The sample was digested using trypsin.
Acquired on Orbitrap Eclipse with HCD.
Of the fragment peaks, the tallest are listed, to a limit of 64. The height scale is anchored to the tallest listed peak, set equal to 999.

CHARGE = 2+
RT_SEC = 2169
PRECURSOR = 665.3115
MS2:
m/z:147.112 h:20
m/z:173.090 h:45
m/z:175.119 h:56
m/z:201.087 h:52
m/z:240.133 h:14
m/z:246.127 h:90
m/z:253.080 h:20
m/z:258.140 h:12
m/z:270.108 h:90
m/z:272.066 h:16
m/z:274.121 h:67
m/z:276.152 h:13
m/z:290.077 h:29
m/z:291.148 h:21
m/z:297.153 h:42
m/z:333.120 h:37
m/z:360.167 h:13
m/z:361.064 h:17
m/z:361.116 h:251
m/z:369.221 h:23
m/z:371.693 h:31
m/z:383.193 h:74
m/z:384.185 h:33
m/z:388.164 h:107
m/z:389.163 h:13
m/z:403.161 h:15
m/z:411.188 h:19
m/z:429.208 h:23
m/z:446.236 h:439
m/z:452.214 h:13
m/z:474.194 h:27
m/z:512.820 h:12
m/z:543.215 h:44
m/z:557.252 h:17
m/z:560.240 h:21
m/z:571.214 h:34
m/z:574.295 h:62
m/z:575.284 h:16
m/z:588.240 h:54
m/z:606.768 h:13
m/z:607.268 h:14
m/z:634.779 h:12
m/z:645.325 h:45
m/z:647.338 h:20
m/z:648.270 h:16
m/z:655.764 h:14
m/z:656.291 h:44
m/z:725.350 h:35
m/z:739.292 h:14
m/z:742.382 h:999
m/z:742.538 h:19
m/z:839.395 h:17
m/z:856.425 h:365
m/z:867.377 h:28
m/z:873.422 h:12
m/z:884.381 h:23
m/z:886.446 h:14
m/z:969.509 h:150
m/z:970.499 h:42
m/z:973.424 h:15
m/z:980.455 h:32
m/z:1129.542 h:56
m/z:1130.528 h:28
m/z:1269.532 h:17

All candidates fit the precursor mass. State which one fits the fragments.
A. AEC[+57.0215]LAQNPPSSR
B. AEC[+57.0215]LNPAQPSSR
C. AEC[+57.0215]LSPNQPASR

(B)

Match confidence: 99%
Marked peaks: a2 at 173.090, y1 at 175.119, b2 at 201.087, int. C[+57.0215]L-CO at 246.127, int. C[+57.0215]L at 274.121, int. PAQ at 297.153, a3 at 333.120, b3 at 361.116, y7 2+ at 371.693, int. AQPS at 384.185, int. C[+57.0215]LN at 388.164, int. EC[+57.0215]L at 403.161, y4-NH3 at 429.208, y4 at 446.236, b4 at 474.194, b5-NH3 at 571.214, y5 at 574.295, b5 at 588.240, y6 at 645.325, y7-NH3 at 725.350, y7 at 742.382, y8-NH3 at 839.395, y8 at 856.425, b8-NH3 at 867.377, b8 at 884.381, y9 at 969.509, y10 at 1129.542